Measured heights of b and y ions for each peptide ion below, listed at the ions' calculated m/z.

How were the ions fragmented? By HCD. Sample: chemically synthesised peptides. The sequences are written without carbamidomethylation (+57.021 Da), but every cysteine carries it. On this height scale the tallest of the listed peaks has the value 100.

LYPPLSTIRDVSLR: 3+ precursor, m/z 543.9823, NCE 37
175.1190 14 y1
277.1547 4 b2
474.3035 13 y4
480.2853 2 y8++
523.8013 15 y9++
580.3433 21 y10++
589.3304 4 y5
628.8697 100 y11++
677.3961 69 y12++
758.9277 2 y13++

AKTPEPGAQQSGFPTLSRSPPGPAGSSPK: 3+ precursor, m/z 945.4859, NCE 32
147.1128 7 y1
200.1394 52 b2
244.1656 45 y2
301.1870 24 b3
331.1976 10 y3
475.2511 7 y5
527.2824 14 b5
768.4125 17 y16++
797.4152 3 y9
870.4574 7 y18++
894.4680 17 y10
913.9734 14 y19++
978.0027 17 y20++
981.5000 7 y11
1019.5212 7 b20++
1042.0320 10 y21++
1077.5505 7 y22++
1096.5583 3 b22++
1106.0613 7 y23++
1154.5876 100 y24++
1219.1090 7 y25++
1224.6332 7 y13
1267.6354 55 y26++
1296.1461 7 b27++
1318.1592 10 y27++
1535.8176 10 y16

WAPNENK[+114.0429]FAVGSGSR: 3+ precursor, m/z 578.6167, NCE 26
258.1237 22 b2
281.6508 2 y6++
319.1725 2 y3
406.2045 6 y4
463.2259 42 y5
469.2194 3 b4
477.7250 1 b7++
511.7725 2 y9++
551.2593 2 b8++
562.2944 28 y6
568.7940 1 y10++
586.7778 2 b9++
598.2620 1 b5
633.3315 21 y7
690.3367 3 y12++
712.3049 1 b6
738.8631 100 y13++
774.3817 10 y14++
780.3999 9 y8
954.4428 1 b7
1172.5483 2 b9

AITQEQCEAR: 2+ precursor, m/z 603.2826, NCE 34
175.1190 38 y1
185.1284 37 b2
246.1561 27 y2
286.1761 6 b3
375.1987 12 y3
511.2220 3 y8++
535.2293 34 y4
663.2879 51 y5
792.3305 100 y6
920.3890 43 y7
960.4091 3 b8
1021.4367 99 y8

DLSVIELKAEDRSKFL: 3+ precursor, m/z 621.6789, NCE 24
132.1019 5 y1
229.1183 22 b2
279.1703 2 y2
316.1503 10 b3
383.2163 3 y6++
415.2187 3 b4
483.2562 2 y8++
528.3028 2 b5
547.3036 5 y9++
603.8457 8 y10++
650.3984 1 y5
657.3454 1 b6
668.3670 16 y11++
724.9090 45 y12++
765.4254 2 y6
774.4432 25 y13++
792.9332 5 b14++
817.9592 100 y14++
866.4674 3 b15++
965.5051 3 y8
1093.6000 1 y9

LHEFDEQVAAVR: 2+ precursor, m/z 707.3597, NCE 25
175.1190 5 y1
251.1503 73 b2
274.1874 3 y2
345.2245 4 y3
380.1928 34 b3
416.2616 9 y4
515.3300 5 y5
527.2612 6 b4
642.2882 7 b5
643.3886 6 y6
650.8177 78 y11++
771.3308 3 b6
772.4312 12 y7
887.4581 16 y8
899.3893 5 b7
998.4578 4 b8
1034.5265 42 y9
1069.4949 3 b9
1140.5320 3 b10
1163.5691 100 y10
1239.6005 4 b11

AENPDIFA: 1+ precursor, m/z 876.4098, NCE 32
201.0870 55 b2
237.1234 18 y2
315.1299 100 b3
350.2074 8 y3
527.2096 60 b5
562.2871 50 y5
640.2937 39 b6
787.3621 9 b7

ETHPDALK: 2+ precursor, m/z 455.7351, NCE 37
147.1128 79 y1
260.1969 22 y2
331.2340 33 y3
340.6899 28 y6++
368.1565 28 b3
446.2609 12 y4
543.3137 100 y5
580.2361 16 b5
651.2733 18 b6
680.3726 4 y6

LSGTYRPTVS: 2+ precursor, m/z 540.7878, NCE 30
106.0499 9 y1
201.1234 43 b2
205.1183 6 y2
359.1925 5 b4
388.2085 2 b7++
403.2187 8 y4
438.7323 4 b8++
484.2458 3 y9++
488.2665 4 b9++
559.3198 10 y5
678.3569 12 b6
722.3832 28 y6
775.4097 7 b7
823.4308 12 y7
876.4574 14 b8
880.4523 100 y8
967.4843 86 y9
975.5258 5 b9

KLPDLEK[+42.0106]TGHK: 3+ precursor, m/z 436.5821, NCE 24
147.1128 3 y1
221.6241 1 y4++
242.1863 8 b2
284.1717 1 y2
306.6768 6 y5++
341.1932 4 y3
371.1981 3 y6++
427.7402 7 y7++
442.2408 11 y4
454.2660 8 b4
485.2536 4 y8++
533.7800 100 y9++
567.3501 4 b5
581.3168 3 b10++
590.3220 18 y10++
612.3464 13 y5
696.3926 2 b6
741.3890 6 y6
854.4730 6 y7
969.5000 5 y8

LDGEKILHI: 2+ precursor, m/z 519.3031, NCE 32
132.1019 38 y1
229.1183 47 b2
269.1608 94 y2
286.1397 13 b3
312.2156 10 y5++
382.2449 38 y3
405.2476 72 y7++
415.1823 11 b4
453.7558 38 b8++
462.7611 100 y8++
495.3289 23 y4
543.2773 26 b5
623.4239 26 y5
656.3614 56 b6
752.4665 8 y6
769.4454 35 b7
809.4880 57 y7
924.5149 62 y8